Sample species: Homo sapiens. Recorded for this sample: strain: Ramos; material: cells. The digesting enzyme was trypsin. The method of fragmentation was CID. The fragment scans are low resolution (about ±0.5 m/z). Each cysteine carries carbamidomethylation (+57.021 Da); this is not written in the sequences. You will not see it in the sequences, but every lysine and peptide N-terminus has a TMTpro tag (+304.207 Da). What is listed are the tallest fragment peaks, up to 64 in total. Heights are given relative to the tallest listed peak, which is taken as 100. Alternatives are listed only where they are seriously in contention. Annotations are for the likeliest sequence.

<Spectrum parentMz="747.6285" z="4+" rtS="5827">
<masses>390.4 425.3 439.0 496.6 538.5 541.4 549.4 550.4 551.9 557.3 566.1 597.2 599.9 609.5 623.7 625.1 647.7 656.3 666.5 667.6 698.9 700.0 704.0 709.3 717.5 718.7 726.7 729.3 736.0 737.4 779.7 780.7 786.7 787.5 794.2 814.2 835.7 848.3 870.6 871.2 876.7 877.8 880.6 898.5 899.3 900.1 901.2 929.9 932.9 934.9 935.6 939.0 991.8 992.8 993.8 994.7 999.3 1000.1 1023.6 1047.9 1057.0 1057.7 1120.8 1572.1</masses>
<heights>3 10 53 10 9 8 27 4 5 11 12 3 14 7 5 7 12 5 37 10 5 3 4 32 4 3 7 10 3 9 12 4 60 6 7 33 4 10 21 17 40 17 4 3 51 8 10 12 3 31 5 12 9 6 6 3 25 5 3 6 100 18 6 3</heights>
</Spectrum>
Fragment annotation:
ion	m/z
y3	425.3
y4	538.5
y5	609.5
y6	666.5
y7	779.7
y7^2+	390.4
y8	876.7
y8^2+	439.0
y9	991.8
y9^2+	496.6
y10	1120.8
y12^2+	625.1
y14^2+	709.3
y16^2+	848.3
y17^2+	929.9
y22^3+	814.2
b2	549.4
b4	717.5
b5	880.6
b6	993.8
b8^2+	647.7
b9^2+	729.3
b10	1572.1
b10^2+	786.7
b12^2+	870.6
b13^2+	899.3
b14^2+	934.9
b15^2+	999.3
b16^2+	1057.0
b22^3+	901.2
b7^2+ or y16^3+	566.1
b2 isotope	550.4
y6 isotope	667.6
y7 isotope	780.7
y8 isotope	877.8
y9 isotope	992.8
b6 isotope	994.7
Call: EDPAYLHYYDPAGAEDPLGAIHLR (prob. 0.99)
PTMs: only the fixed ones; Formula: C130[13C]7H200N32[15N]2O41; Matched intensity: 79%; Bonds covered: 19 of 23; Species: Homo sapiens; Observed mass: 2986.485 Da